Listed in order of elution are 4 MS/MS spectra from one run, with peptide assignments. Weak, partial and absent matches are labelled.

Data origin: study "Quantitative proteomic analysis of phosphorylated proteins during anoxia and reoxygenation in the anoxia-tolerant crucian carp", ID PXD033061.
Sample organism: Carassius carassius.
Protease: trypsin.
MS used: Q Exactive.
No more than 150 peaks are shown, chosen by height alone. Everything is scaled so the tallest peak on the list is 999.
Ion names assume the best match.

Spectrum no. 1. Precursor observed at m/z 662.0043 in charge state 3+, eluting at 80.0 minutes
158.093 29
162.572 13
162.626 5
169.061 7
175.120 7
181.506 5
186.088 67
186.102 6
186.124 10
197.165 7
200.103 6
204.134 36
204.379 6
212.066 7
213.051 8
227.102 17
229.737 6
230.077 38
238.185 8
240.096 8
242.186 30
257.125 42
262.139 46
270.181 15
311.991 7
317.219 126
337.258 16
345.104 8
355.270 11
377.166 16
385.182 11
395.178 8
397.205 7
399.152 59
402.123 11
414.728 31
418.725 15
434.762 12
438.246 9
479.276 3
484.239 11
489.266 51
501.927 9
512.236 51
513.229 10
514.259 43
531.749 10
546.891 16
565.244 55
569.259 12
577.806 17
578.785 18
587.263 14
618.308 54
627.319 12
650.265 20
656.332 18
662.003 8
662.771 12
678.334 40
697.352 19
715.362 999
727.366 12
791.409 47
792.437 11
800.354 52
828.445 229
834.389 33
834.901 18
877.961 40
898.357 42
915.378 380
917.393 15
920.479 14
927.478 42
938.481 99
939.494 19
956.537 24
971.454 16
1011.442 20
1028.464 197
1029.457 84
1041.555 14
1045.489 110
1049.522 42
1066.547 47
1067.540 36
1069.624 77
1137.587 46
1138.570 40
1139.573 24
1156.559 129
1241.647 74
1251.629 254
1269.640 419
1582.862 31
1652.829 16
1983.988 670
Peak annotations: {"186.124": "y2-H2O", "204.134": "y2", "212.066": "b2-H2O", "213.051": "b2-NH3", "227.102": "int PE", "230.077": "b2", "242.186": "int LK", "317.219": "y3", "355.270": "int LKL", "397.205": "int LPEG", "399.152": "int PEGD", "402.123": "b4", "414.728": "y8^2", "489.266": "y5", "512.236": "int PEGDL", "514.259": "int DLRE", "569.259": "int PEGDLG", "578.785": "b10^2", "618.308": "y6", "656.332": "parent-NH3^3", "662.003": "parent^3", "697.352": "y7-H2O", "715.362": "y7", "800.354": "b7", "828.445": "y8", "834.389": "b15^2", "877.961": "y16^2", "898.357": "b8-NH3", "915.378": "b8", "956.537": "y9", "1011.442": "b9-NH3", "1028.464": "b9", "1069.624": "y10", "1156.559": "b10", "1241.647": "a11", "1251.629": "b11-H2O", "1269.640": "b11", "1582.862": "y14", "1983.988": "parent"}
Hits:
  DNGDLREDLKLPEGDLGK | 0.99
Mass error: +0.1 ppm
Share of listed intensity explained: 76%
Cleavages seen: 11 of 17
Measured neutral mass: 1982.991 Da
Order not shown by the fragments: D1-N2, G3-D4, L5-E7, G14-D15, G17-K18

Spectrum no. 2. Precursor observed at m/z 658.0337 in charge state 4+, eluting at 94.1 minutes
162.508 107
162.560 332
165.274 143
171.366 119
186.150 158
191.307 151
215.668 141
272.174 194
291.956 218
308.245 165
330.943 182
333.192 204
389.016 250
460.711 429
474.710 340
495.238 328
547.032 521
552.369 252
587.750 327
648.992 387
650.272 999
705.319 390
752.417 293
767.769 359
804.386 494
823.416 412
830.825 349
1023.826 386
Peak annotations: {"333.192": "y2", "474.710": "b7^2", "587.750": "b9^2", "705.319": "y6", "804.386": "y7", "830.825": "b13-H2O^2"}
Hits:
  RRTSGY(ph)FPENC(cam)ETFVAEGDWK | 0.65
  RRTS(ph)GYFPENC(cam)ETFVAEGDWK | 0.15
  RRT(ph)SGYFPENC(cam)ETFVAEGDWK | 0.10
These differ only in where the modification sits.
Measured neutral mass: 2628.106 Da

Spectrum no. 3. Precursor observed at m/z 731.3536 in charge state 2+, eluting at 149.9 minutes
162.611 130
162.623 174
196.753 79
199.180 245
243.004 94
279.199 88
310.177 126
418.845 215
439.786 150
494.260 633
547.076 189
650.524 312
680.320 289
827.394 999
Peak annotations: {"199.180": "a2", "310.177": "y2", "494.260": "y4", "680.320": "y6", "827.394": "y7"}
Hits:
  LIS(ph)QIFGEPSYK | 0.90
Mass error: -1.8 ppm
Share of listed intensity explained: 62%
Cleavages seen: 4 of 11
Measured neutral mass: 1460.693 Da
Order not shown by the fragments: L1-I5, G7-E8, P9-S10, Y11-K12

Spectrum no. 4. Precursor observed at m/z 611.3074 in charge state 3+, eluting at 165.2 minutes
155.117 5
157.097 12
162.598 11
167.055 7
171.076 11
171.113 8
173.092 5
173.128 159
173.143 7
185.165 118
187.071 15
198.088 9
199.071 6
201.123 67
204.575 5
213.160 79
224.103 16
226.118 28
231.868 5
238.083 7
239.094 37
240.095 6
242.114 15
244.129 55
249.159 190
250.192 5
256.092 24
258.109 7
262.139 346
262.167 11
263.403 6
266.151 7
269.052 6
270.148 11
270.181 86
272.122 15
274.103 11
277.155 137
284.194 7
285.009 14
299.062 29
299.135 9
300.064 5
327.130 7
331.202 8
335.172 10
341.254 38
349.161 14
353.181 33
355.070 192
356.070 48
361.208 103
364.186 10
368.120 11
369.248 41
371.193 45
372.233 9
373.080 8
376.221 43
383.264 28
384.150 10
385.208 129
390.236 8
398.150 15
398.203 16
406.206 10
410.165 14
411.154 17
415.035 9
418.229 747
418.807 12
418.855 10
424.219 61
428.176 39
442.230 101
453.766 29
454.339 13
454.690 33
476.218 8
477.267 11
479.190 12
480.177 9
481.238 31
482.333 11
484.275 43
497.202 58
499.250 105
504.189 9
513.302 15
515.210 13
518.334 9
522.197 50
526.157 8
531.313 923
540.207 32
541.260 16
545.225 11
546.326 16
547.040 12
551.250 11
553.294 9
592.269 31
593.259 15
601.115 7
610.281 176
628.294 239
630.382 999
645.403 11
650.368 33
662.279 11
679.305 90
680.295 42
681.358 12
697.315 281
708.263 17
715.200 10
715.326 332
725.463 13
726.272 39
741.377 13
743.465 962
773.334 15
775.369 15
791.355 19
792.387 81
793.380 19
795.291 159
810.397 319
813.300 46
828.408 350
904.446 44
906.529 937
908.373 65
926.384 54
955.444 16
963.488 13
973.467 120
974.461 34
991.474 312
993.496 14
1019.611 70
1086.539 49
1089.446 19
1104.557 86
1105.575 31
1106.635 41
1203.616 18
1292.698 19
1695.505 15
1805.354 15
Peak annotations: {"157.097": "int GV", "171.113": "int LG", "173.092": "int TA", "173.128": "a2", "185.165": "int LV-CO", "187.071": "int GE", "201.123": "b2", "213.160": "int LV", "244.129": "y2-H2O", "249.159": "int LY-CO", "256.092": "int GES-H2O", "258.109": "int AGE", "262.139": "y2", "269.052": "int S(ph)T", "270.181": "int VLG", "272.122": "int GVD", "274.103": "int GES", "277.155": "int LY", "361.208": "y3", "364.186": "int SLY", "368.120": "b3", "369.248": "int VLGV", "371.193": "b4-H3PO4", "372.233": "y7^2", "376.221": "int YLV", "383.264": "int LVLG", "385.208": "int LGVD", "390.236": "int LYL", "418.229": "y4", "442.230": "b5-H3PO4", "453.766": "y8^2", "477.267": "int SLYL", "499.250": "b6-H3PO4", "513.302": "y5-H2O", "522.197": "b5-H2O", "531.313": "y5", "540.207": "b5", "628.294": "b7-H3PO4", "630.382": "y6", "708.263": "b7-H2O", "715.326": "b8-H3PO4", "726.272": "b7", "743.465": "y7", "795.291": "b8-H2O", "813.300": "b8", "828.408": "b9-H3PO4", "906.529": "y8", "908.373": "b9-H2O", "926.384": "b9", "991.474": "b10-H3PO4", "1019.611": "y9", "1089.446": "b10", "1104.557": "b11-H3PO4", "1106.635": "y10", "1203.616": "b12-H3PO4", "1292.698": "y12"}
Hits:
  SLS(ph)TAGESLYLVLGVDK | 0.80
  SLST(ph)AGESLYLVLGVDK | 0.10
These differ only in where the modification sits.
Measured neutral mass: 1830.900 Da